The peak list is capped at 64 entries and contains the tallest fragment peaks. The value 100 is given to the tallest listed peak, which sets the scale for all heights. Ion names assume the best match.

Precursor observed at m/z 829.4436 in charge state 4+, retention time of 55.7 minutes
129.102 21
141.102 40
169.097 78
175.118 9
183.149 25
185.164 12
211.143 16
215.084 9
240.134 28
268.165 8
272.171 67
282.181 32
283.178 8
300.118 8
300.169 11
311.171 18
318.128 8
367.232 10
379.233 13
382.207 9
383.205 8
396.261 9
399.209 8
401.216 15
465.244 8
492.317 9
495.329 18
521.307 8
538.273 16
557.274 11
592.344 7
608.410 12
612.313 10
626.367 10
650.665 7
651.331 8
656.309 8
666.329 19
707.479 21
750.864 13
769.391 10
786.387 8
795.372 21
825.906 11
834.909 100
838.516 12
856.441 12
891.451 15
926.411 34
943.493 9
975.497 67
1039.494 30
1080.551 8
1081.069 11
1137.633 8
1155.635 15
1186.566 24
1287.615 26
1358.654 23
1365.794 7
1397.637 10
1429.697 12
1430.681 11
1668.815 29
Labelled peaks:
ion	m/z
y1	175.118
y2	272.171
y3	401.216
y4	538.273
y5	666.329
y6	795.372
y7	926.411
y8	1039.494
y9	1186.566
y10	1287.615
y11	1358.654
y12	1429.697
y13++	750.864
y14++	786.387
y15	1668.815
y15++	834.909
y16++	891.451
y18++	975.497
y18+++	650.665
y20++	1080.551
b5	495.329
b6	608.410
b7	707.479
b8	838.516
b11	1155.635
b13	1365.794
y3-H2O	383.205
y15-H2O++	825.906
b11-H2O	1137.633
a2	185.164
internal-PA-CO	141.102
internal-PA	169.097
internal-PL-CO	183.149
internal-PL	211.143
internal-PAA	240.134
internal-GPL	268.165
internal-LPA	282.181
internal-KGP	283.178
internal-TES-H2O	300.118
internal-PAAA	311.171
internal-TES	318.128
internal-GPLV	367.232
internal-PLPA	379.233
internal-PAAAA	382.207
internal-LKGP	396.261
internal-PLPAL	492.317
internal-PALPAA	521.307
Peptide call: VLKGPLVMTESPLPALPAAAATFLMEQHEPR (99%)
Mods: none; Molecular formula: C150H244N38O42S2; Calculated monoisotopic mass: 3313.7567 Da; Error: -3.4 ppm; Source protein: BBSome complex member BBS1 (BBS1, Q8NFJ9); Location: 70-100; Residues whose order the peaks leave open: V1-P5, T9-S11, P12-L13, P14-A15

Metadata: Sample origin: Homo sapiens. The proteins underwent trypsin digestion. The fragments were produced by HCD.